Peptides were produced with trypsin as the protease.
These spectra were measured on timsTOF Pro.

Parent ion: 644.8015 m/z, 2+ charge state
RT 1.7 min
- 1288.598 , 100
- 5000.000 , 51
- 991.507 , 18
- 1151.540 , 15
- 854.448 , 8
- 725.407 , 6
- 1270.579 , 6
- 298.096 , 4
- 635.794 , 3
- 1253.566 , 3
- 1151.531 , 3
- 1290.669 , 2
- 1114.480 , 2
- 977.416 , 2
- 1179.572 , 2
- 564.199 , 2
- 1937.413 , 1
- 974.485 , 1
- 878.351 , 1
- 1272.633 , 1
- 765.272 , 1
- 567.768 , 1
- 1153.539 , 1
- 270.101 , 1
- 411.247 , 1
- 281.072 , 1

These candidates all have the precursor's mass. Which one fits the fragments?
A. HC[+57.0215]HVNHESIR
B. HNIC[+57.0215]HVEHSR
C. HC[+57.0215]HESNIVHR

Candidate C. b and y ions matched in the spectrum: 5 for A, 2 for B and 11 for C.

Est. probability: 99%
Fragment ions: a2+ 270.101, b2+ 298.096, y3+ 411.247, b4+ 564.199, y9-NH3++ 567.768, p-H2O++ 635.794, y6+ 725.407, b6+ 765.272, y7+ 854.448, b7+ 878.351, y8-NH3+ 974.485, b8+ 977.416, y8+ 991.507, b9+ 1114.480, y9+ 1151.540, p+ 1288.598